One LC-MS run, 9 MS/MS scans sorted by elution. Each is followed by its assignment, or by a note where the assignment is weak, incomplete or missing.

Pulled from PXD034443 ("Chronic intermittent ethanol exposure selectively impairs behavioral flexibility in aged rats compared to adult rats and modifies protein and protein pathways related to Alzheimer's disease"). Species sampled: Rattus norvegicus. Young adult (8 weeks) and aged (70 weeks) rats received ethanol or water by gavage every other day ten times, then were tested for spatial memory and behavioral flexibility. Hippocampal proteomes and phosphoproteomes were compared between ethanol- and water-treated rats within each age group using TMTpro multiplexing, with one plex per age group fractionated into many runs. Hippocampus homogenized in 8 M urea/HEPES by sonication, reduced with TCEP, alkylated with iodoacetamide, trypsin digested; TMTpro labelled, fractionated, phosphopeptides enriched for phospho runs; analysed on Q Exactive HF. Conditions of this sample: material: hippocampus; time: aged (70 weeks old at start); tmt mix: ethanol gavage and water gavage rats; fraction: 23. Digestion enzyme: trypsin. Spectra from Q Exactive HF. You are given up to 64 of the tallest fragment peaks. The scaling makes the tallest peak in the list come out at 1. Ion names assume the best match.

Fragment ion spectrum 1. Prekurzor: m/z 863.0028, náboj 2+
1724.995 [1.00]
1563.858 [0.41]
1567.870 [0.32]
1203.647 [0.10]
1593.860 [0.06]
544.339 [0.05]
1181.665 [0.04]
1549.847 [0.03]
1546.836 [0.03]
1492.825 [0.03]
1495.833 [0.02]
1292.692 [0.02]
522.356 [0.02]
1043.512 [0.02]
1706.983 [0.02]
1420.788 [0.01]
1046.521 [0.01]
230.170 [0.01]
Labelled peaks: nothing assigned
Suggested sequence: none found

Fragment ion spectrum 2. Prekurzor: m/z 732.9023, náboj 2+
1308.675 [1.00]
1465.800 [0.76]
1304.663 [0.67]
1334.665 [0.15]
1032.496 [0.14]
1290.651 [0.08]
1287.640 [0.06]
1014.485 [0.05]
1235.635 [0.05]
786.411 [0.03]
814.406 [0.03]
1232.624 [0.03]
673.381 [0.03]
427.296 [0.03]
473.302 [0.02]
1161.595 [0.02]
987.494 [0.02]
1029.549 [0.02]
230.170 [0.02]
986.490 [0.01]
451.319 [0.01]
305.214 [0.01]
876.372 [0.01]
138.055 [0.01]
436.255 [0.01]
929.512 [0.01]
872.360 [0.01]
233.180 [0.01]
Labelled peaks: b(6) 1014.49, y(3) 673.38, y(6) 1029.55, a(6) 986.49, y(1) 451.32, whole tag 305.21, b(1) 436.26
Suggested sequence: [TMTpro]-MVQEAEK[TMTpro] with a sodium ion in place of a proton (+21.982 Da); the site is not settled
How sure: 40%

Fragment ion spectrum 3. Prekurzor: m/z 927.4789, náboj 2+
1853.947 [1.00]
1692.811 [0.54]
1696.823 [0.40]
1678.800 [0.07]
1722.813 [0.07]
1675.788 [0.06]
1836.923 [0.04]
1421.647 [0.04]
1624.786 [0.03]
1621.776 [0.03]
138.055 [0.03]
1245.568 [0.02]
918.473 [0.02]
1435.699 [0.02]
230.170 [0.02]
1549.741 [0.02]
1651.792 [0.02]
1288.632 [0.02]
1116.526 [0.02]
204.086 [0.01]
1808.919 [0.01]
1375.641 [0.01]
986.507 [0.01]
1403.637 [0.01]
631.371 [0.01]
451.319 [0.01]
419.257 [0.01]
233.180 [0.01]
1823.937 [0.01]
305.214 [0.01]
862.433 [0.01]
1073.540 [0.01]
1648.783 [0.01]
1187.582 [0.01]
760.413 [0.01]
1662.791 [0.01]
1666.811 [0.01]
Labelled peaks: parent 1853.95, b(8) 1245.57, parent-H2O^2 918.47, y(10) 1435.70, y(9) 1288.63, b(7) 1116.53, a(10) 1375.64, y(6) 986.51, b(10) 1403.64, y(1) 451.32, b(1) 419.26, whole tag 305.21, y(7) 1073.54, y(8) 1187.58
Suggested sequence: [TMTpro]-NFTNSPEESAK[TMTpro] with a sodium ion in place of a proton (+21.982 Da) (unlocalised)
How sure: 40%

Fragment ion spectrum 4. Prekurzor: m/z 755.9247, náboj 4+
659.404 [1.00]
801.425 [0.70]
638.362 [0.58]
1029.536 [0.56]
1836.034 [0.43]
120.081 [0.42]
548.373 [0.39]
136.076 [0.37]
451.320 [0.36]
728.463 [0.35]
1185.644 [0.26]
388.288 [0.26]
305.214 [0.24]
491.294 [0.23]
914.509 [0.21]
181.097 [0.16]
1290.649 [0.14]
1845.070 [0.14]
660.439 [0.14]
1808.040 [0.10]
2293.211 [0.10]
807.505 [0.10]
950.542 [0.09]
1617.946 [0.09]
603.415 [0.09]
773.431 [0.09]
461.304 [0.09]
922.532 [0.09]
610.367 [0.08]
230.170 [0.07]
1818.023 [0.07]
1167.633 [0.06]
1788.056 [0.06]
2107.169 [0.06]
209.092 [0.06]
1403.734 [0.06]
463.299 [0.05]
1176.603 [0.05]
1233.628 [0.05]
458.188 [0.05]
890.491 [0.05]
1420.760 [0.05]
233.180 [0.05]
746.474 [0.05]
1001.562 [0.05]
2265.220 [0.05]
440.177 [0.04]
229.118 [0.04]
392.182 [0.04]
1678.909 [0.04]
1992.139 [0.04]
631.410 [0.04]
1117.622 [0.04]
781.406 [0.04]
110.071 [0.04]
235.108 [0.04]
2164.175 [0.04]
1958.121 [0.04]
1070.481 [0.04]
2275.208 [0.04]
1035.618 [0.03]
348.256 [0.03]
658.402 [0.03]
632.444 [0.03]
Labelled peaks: b(3) 801.43, b(2) 638.36, b(5) 1029.54, b(10) 1836.03, Imm-F 120.08, y(2) 548.37, Imm-Y 136.08, y(1) 451.32, y(4) 728.46, y(9) 1185.64, whole tag 305.21, b(1) 491.29, b(4) 914.51, internal PT[Dehydrated] 181.10, b(8) 1290.65, y(13) 1845.07, internal GGLK[TMTpro] 660.44, a(10) 1808.04, b(15) 2293.21, y(10) 1617.95, internal GLK[TMTpro] 603.42, a(3) 773.43, a(2) 610.37, b(10)-H2O 1818.02, y(9)-H2O 1167.63, y(12) 1788.06, y(15) 2107.17, b(9) 1403.73, a(1) 463.30, b(6) 1176.60, b(7) 1233.63, internal PSGSE 458.19, y(7) 1001.56, a(15) 2265.22, internal ID 229.12, internal YID 392.18, y(14) 1992.14, y(3) 631.41, b(14) 2164.18, b(15)-H2O 2275.21
Suggested sequence: [TMTpro]-WFYIDFGGLK[TMTpro]PSGSEPT[Dehydrated]PK[TMTpro]
How sure: 85%
Mods: a TMTpro tag on the N-terminus, a TMTpro tag on K10, dehydration on T17 and a TMTpro tag on K19; Bond coverage: 16 of 18; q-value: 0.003; Source protein: Electrogenic aspartate/glutamate antiporter SLC25A12, mitochondrial (Slc25a12, F1LX07); Protein's organism: Rattus norvegicus; Residues the ladder does not order: P11-S12, G13-S14

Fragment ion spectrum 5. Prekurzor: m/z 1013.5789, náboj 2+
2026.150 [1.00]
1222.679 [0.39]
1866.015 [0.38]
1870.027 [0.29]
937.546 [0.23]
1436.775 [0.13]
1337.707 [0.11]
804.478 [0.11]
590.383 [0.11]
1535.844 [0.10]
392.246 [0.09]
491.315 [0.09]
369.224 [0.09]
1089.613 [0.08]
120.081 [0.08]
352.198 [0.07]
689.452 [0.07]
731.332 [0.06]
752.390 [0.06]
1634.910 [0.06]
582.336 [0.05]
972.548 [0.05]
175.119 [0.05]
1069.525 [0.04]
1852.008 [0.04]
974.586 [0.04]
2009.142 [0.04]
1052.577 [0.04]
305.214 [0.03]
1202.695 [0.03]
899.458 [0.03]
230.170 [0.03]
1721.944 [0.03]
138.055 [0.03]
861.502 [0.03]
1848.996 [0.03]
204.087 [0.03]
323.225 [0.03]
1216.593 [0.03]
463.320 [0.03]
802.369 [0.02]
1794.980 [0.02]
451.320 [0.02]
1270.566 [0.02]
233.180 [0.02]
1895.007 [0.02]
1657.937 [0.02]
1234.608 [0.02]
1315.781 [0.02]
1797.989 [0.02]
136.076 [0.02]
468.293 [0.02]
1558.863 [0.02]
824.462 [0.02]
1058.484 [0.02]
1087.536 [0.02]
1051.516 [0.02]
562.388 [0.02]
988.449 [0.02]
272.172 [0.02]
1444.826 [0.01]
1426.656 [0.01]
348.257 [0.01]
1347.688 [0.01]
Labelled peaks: parent 2026.15, y(11) 1222.68, y(8) 937.55, y(13) 1436.78, y(12) 1337.71, b(5) 804.48, b(3) 590.38, y(14) 1535.84, b(1) 392.25, b(2) 491.32, y(3) 369.22, b(8) 1089.61, y(3)-NH3 352.20, b(4) 689.45, y(15) 1634.91, y(5) 582.34, y(1) 175.12, b(7) 974.59, y(9) 1052.58, whole tag 305.21, b(9) 1202.70, b(6) 861.50, a(2) 463.32, b(13) 1657.94, b(10) 1315.78, y(4) 468.29, b(12) 1558.86, y(7) 824.46, a(3) 562.39, y(2) 272.17, b(11) 1444.83
Suggested sequence: [TMTpro]-SVVVN[Deamidated]GIDLLENVPPR
How sure: 99%
Mods: a TMTpro tag on the N-terminus and deamidation on N5; Bond coverage: 15 of 15; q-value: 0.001; Source protein: Coronin (Coro2b, F1LMV9); Protein's organism: Rattus norvegicus; Residues the ladder does not order: none

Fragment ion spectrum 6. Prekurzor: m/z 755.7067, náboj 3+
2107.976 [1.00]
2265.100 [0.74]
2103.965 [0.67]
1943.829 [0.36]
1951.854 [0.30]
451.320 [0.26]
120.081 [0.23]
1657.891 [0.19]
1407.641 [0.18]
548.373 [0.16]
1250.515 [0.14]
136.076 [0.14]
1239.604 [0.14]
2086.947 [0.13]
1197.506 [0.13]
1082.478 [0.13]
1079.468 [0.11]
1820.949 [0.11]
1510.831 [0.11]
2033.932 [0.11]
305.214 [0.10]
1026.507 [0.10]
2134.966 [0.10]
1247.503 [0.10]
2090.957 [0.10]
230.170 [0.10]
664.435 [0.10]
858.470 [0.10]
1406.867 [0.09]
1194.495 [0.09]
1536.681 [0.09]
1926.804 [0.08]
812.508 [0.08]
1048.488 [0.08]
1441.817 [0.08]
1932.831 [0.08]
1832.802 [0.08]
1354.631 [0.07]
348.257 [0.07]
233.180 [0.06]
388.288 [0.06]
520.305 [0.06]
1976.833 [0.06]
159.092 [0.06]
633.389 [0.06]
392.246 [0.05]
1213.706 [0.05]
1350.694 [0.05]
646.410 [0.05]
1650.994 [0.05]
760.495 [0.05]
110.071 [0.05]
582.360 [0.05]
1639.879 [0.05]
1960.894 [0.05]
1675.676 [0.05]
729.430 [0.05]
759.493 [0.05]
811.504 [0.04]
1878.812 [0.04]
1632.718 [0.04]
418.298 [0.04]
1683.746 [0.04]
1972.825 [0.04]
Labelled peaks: parent 2265.10, y(1) 451.32, Imm-F 120.08, b(9) 1407.64, Imm-Y 136.08, whole tag 305.21, y(4) 858.47, b(10) 1536.68, b(6) 1048.49, y(8) 1354.63, b(2) 520.31, b(3) 633.39, b(1) 392.25, y(2) 582.36, y(3) 729.43, y(10) 1632.72, b(11) 1683.75
Suggested sequence: [TMTpro]-SQLYDDLMDEFMK[TMTpro] plus a sodium ion in place of a proton (+21.982 Da), site not determined
How sure: 90%
Source protein: Malic enzyme (Me2, A0A0G2K502); Protein's organism: Rattus norvegicus

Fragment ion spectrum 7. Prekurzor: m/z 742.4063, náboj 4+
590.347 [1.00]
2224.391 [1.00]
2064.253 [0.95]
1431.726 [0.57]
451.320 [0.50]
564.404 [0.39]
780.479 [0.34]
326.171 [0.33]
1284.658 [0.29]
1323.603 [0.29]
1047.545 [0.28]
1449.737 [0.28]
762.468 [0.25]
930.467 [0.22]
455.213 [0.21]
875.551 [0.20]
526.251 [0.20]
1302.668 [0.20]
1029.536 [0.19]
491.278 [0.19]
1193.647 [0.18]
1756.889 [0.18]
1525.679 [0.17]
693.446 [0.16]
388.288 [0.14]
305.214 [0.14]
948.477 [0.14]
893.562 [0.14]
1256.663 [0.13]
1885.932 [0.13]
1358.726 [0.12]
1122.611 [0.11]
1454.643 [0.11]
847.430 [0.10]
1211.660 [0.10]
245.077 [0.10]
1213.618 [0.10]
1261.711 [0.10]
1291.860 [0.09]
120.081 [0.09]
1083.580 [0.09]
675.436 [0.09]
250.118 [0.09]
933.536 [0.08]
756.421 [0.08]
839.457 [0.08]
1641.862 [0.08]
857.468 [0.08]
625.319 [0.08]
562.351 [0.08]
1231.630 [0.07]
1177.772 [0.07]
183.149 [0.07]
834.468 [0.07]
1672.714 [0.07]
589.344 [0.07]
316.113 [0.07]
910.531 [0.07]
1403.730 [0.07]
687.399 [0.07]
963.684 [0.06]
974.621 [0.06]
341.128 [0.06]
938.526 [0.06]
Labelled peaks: nothing assigned
Suggested sequence: no reliable match

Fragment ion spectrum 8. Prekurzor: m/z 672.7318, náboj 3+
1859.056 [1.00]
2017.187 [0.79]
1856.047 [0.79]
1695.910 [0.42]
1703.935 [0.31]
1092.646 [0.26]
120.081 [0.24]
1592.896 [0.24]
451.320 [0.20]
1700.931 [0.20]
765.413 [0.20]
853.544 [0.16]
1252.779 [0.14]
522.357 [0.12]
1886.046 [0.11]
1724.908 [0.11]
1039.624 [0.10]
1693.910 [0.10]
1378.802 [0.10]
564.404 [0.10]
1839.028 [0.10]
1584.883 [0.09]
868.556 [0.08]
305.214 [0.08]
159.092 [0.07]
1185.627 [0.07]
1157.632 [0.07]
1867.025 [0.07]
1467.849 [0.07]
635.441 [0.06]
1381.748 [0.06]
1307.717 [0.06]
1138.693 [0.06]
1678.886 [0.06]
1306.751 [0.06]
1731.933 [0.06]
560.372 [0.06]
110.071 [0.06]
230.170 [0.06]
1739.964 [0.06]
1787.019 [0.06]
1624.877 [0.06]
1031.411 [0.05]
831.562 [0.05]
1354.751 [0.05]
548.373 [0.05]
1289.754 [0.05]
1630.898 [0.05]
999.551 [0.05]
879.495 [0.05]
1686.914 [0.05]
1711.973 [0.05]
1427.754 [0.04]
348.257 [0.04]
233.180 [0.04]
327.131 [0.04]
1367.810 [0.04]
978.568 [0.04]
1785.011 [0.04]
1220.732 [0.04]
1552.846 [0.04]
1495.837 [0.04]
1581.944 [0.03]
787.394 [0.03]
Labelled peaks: y(1) 451.32, y(2) 522.36, whole tag 305.21, Imm-W 159.09, b(7) 1185.63, a(7) 1157.63, y(10) 1467.85, y(3) 635.44, b(9) 1381.75, y(5) 831.56, b(6) 999.55, b(4) 787.39
Suggested sequence: [TMTpro]-MLTDIVWPVIAK[TMTpro] + a sodium ion in place of a proton (+21.982 Da) (site open)
How sure: 40%

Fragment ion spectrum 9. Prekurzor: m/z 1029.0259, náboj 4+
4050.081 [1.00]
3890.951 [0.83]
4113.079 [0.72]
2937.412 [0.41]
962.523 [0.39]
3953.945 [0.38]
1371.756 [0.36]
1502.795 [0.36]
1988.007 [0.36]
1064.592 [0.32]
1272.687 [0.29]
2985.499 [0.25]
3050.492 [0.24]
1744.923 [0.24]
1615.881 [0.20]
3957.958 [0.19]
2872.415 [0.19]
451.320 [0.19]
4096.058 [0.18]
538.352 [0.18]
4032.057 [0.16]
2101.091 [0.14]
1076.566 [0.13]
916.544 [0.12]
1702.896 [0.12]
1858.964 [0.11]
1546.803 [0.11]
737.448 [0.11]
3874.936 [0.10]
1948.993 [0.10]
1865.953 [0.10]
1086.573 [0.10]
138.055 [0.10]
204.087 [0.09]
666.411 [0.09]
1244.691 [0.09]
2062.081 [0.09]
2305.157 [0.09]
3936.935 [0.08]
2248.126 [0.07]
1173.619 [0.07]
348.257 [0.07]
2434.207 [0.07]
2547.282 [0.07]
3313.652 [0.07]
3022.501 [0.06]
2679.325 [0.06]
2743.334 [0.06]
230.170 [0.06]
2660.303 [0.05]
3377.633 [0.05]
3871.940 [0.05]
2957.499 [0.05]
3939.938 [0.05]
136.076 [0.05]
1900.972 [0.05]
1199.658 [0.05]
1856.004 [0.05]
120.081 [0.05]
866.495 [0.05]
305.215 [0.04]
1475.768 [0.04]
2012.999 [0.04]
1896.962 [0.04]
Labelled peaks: parent 4113.08, b(6) 962.52, b(10) 1371.76, b(11) 1502.80, b(15) 1988.01, y(7) 1064.59, b(9) 1272.69, b(24)-CH4SO 2985.50, b(13) 1744.92, b(12) 1615.88, b(23)-CH4SO 2872.42, y(1) 451.32, y(2) 538.35, b(16) 2101.09, b(7) 1076.57, y(13) 1702.90, b(14) 1858.96, y(11) 1546.80, y(4) 737.45, y(15)-CH4SO 1948.99, y(14) 1865.95, y(3) 666.41, a(9) 1244.69, y(16)-CH4SO 2062.08, y(18)-CH4SO 2305.16, b(17) 2248.13, b(8) 1173.62, y(19)-CH4SO 2434.21, y(20)-CH4SO 2547.28, Imm-Y 136.08, Imm-F 120.08, y(5) 866.50, whole tag 305.22, y(10) 1475.77, y(15) 2013.00
Suggested sequence: [TMTpro]-SAIRDDNPVVMLENELM[Oxidation]YGVAFELPTEAQSK[TMTpro] with a sodium ion in place of a proton (+21.982 Da) (unlocalised)
How sure: 90%
Source protein: Pyruvate dehydrogenase E1 component subunit beta, mitochondrial (Pdhb, P49432); Protein's organism: Rattus norvegicus